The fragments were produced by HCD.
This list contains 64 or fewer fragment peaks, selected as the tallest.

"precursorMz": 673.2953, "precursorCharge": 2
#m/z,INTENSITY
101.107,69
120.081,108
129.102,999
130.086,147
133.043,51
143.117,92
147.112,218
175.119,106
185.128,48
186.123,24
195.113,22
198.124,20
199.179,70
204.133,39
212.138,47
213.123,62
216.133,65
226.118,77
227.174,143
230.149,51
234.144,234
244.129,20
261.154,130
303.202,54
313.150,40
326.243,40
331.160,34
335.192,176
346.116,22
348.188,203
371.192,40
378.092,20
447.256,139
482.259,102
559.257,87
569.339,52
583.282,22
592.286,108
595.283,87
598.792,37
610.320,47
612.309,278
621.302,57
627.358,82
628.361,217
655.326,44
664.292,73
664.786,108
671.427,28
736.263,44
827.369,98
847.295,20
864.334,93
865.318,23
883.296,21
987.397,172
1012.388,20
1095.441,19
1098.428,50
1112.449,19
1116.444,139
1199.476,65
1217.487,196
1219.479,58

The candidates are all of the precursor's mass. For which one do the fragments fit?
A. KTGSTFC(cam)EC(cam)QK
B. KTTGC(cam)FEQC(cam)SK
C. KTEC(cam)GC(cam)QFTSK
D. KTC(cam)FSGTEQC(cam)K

Selected: C, KTEC(cam)GC(cam)QFTSK. Counting the matched b and y ions gives 5 for A, 7 for B, 13 for C and 5 for D.

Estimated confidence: 99%
Interpreted peaks: y1 = 147.112; y2 = 234.144; y3 = 335.192; y4 = 482.259; y5 = 610.320; y7 = 827.369; y8 = 987.397; y9 = 1116.444; y10 = 1217.487; b2 = 230.149; b7 = 864.334; b9 = 1112.449; b10 = 1199.476; y1-H2O = 129.102; y1-NH3 = 130.086; y2-H2O = 216.133; y9-H2O = 1098.428; b2-H2O = 212.138; b2-NH3 = 213.123; b7-NH3 = 847.295; a1 = 101.107; precursor-H2O(2+) = 664.292; precursor-NH3(2+) = 664.786; GC(cam)Q internal = 346.116; C(cam)GC(cam) internal = 378.092; Imm-F = 120.081; Imm-C(cam) = 133.043